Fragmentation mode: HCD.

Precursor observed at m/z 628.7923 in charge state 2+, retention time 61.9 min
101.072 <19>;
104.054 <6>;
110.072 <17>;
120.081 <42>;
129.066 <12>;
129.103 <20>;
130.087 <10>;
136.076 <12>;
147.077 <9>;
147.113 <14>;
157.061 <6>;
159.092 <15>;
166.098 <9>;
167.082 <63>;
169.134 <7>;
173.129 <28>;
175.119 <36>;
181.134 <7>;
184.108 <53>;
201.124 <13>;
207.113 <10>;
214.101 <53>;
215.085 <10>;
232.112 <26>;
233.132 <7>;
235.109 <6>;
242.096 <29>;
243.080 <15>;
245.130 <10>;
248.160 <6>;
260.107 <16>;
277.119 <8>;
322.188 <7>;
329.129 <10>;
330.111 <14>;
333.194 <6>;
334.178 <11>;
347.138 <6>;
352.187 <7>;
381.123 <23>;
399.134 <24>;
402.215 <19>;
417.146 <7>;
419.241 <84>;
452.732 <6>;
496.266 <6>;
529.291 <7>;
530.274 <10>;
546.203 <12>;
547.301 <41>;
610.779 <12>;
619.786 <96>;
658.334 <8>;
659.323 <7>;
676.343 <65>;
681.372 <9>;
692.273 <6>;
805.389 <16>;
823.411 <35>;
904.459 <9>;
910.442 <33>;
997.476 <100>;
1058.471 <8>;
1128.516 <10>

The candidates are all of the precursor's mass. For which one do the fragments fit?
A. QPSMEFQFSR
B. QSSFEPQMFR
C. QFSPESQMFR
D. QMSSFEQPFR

Which one? D, QMSSFEQPFR. Matched b and y ions: 2 for A, 3 for B, 3 for C and 11 for D.

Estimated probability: 0.99
Explained peaks:
y8: 997.476
prec-H2O++: 619.786
y3: 419.241
y5: 676.343
imm. F: 120.081
y4: 547.301
y1: 175.119
y6: 823.411
y7: 910.442
b2-H2O: 242.096
a2: 232.112
a1: 101.072
y3-NH3: 402.215
b2: 260.107
b2-NH3: 243.080
b3-NH3: 330.111
b3-H2O: 329.129
internal SF-CO: 207.113
y4-NH3: 530.274
y9: 1128.516
internal PF: 245.130
internal FE: 277.119
y5-H2O: 658.334
y4-H2O: 529.291
b4-NH3: 417.146
y2: 322.188
b3: 347.138
b6-H2O: 692.273
imm. M: 104.054
internal SF: 235.109